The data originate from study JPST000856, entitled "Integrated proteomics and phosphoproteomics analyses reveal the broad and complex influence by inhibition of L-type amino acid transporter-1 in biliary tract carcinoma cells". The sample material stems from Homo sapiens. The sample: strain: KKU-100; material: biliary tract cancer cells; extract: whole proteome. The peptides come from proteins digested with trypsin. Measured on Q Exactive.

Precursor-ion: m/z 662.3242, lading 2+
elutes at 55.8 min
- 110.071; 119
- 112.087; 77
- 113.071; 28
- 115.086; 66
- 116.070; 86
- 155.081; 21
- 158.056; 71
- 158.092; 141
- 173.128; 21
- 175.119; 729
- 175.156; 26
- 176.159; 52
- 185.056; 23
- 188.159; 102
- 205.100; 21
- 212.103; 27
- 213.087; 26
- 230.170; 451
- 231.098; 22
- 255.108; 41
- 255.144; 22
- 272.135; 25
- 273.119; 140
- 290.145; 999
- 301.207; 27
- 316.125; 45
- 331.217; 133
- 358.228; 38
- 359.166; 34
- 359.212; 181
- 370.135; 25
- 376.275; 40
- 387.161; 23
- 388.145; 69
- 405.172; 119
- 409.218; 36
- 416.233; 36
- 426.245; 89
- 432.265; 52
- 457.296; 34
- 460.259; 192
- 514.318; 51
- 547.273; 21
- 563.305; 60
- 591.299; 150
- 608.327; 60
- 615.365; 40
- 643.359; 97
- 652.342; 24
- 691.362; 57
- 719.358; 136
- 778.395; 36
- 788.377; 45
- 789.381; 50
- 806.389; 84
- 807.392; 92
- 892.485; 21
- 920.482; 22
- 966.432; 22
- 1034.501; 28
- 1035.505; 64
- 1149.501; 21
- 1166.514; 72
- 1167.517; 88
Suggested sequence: [+229.1629]-ETMQSLN[+0.9840]DR
Posterior probability: 99%
Modified residues: a TMT 6/10/11-plex tag on the N-terminus and deamidation on N7; Chemical formula: C50[13C]4H91N14[15N]O21S; Matched intensity: 67%; Cleavages seen: 8 of 8; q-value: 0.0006; Measured neutral mass: 1322.634 Da; Residues the ladder does not order: none
Peak assignments: 175.119 is y1 | 290.145 is y2 | 405.172 is y3 | 359.212 is b1 | 460.259 is b2 | 591.299 is b3 | 719.358 is b4 | 806.389 is b5 | 1034.501 is b7 | 158.092 is y1-17 | 272.135 is y2-18 | 273.119 is y2-17 | 387.161 is y3-18 | 388.145 is y3-17 | 788.377 is b5-18 | 331.217 is a1 | 432.265 is a2 | 563.305 is a3 | 691.362 is a4 | 778.395 is a5 | 112.087 is Imm-R-17 | 230.170 is cleaved tag